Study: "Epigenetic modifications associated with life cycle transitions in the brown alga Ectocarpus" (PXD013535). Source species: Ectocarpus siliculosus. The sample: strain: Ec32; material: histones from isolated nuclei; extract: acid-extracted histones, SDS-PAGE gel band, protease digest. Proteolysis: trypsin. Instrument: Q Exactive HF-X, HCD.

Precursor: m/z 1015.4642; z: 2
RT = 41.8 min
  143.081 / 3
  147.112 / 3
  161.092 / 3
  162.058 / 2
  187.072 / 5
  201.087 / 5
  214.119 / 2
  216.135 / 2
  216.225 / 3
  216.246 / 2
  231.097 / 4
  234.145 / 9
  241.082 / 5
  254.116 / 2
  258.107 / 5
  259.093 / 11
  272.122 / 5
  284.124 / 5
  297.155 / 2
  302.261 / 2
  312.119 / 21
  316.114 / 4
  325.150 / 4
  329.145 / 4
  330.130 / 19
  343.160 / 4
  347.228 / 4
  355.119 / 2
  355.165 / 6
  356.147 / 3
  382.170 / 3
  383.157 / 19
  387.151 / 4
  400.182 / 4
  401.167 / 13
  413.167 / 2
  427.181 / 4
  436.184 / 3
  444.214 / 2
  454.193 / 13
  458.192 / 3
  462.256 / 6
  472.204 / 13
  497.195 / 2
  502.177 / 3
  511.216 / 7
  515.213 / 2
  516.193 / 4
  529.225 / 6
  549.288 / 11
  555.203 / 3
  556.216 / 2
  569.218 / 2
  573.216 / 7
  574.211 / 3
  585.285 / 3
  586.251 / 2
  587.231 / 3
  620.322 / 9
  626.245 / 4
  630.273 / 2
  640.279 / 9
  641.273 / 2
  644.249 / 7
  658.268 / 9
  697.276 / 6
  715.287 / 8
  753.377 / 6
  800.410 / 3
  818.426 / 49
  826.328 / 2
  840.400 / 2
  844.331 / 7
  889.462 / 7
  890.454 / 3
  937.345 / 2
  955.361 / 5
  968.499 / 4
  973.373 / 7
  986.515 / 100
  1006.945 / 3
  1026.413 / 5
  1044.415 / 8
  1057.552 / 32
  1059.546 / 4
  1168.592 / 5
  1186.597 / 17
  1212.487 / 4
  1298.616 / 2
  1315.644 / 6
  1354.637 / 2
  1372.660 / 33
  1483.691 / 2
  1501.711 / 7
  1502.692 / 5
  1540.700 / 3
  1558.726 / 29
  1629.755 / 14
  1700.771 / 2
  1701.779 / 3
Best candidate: EEAAAGEGEEAPAPTASDISK
Reliability: secure, 99%
Modified residues: none | Elemental formula: C83H132N22O37 | Mass error: +0.7 ppm | Bonds covered: 18 of 20 | Protein match: Beta-hydroxyacyl-ACP dehydratase (Esi_0309_0028, D7FWP0) | Protein positions: 57-77 | Protein's organism: Ectocarpus siliculosus | Order taken from the database: P14-T15
Ion assignments:
| m/z | ion |
|---|---|
| 147.112 | y1 |
| 234.145 | y2 |
| 347.228 | y3 |
| 462.256 | y4 |
| 549.288 | y5 |
| 620.322 | y6 |
| 818.426 | y8 |
| 889.462 | y9 |
| 986.515 | y10 |
| 1057.552 | y11 |
| 1186.597 | y12 |
| 1315.644 | y13 |
| 1372.660 | y14 |
| 1501.711 | y15 |
| 1558.726 | y16 |
| 1629.755 | y17 |
| 259.093 | b2 |
| 330.130 | b3 |
| 401.167 | b4 |
| 472.204 | b5 |
| 529.225 | b6 |
| 658.268 | b7 |
| 715.287 | b8 |
| 844.331 | b9 |
| 973.373 | b10 |
| 1044.415 | b11 |
| 216.135 | y2-H2O |
| 800.410 | y8-H2O |
| 968.499 | y10-H2O |
| 1168.592 | y12-H2O |
| 585.285 | y12-NH3++ |
| 1298.616 | y13-NH3 |
| 1354.637 | y14-H2O |
| 1483.691 | y15-H2O |
| 1540.700 | y16-H2O |
| 241.082 | b2-H2O |
| 312.119 | b3-H2O |
| 383.157 | b4-H2O |
| 454.193 | b5-H2O |
| 511.216 | b6-H2O |
| 697.276 | b8-H2O |
| 826.328 | b9-H2O |
| 955.361 | b10-H2O |
| 231.097 | a2 |
| 630.273 | a7 |
| 1006.945 | p-NH3++ |
| 143.081 | int. AA |
| 187.072 | int. GE |
| 201.087 | int. EA |
| 214.119 | int. AAA |
| 254.116 | int. EAA-H2O |
| 258.107 | int. AGE |
| 272.122 | int. EAA |
| 316.114 | int. EGE |
| 329.145 | int. AAGE |
| 343.160 | int. EAAA |
| 387.151 | int. GEEA |
| 427.181 | int. EEAP |